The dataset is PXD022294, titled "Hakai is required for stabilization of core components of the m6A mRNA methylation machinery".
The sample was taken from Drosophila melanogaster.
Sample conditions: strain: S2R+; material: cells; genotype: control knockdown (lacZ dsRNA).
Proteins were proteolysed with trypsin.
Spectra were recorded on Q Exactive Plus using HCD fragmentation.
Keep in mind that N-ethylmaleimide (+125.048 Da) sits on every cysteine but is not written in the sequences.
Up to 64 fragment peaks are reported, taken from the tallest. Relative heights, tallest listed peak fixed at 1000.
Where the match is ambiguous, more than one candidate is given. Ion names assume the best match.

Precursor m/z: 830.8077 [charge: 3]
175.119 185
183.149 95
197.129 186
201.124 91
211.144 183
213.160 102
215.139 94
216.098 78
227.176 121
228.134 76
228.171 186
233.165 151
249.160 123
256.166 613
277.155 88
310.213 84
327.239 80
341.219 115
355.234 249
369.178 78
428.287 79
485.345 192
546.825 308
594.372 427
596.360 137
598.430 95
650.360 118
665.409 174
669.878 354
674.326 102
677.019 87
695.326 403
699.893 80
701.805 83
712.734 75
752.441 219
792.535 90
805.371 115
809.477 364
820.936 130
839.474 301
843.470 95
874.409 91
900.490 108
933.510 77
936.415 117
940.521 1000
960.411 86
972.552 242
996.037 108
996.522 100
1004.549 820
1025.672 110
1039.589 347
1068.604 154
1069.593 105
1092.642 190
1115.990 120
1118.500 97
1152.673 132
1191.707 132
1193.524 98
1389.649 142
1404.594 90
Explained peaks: {"197.129": "int(PV)", "201.124": "int(VT)", "213.160": "int(IV)", "228.171": "a3", "233.165": "b5-18^2", "249.160": "y4^2", "256.166": "b3", "310.213": "int(PVI)", "327.239": "a4", "341.219": "y3", "355.234": "b4", "546.825": "b11^2", "594.372": "y5", "596.360": "b12^2", "650.360": "y12^2", "665.409": "y6", "669.878": "b13^2", "699.893": "y13^2", "752.441": "y7", "792.535": "b8", "809.477": "precursor-64^3", "839.474": "y8", "940.521": "y9", "972.552": "y19-64^2", "996.037": "y19-17^2", "1004.549": "y19^2", "1039.589": "y10", "1068.604": "y20^2", "1092.642": "b11", "1152.673": "y11", "1191.707": "b12"}
Best candidate: AAIVKPVIANDVM(+15.99)LVTSSAPRPPK
Posterior probability: 99%
Mods: oxidation on M13
Calculated monoisotopic mass: 2489.4040 Da
Mass error: -1.1 ppm
Bonds covered: 15 of 23
Stretches of unproven order: A1-I3, P6-I8, A9-D11, P22-K24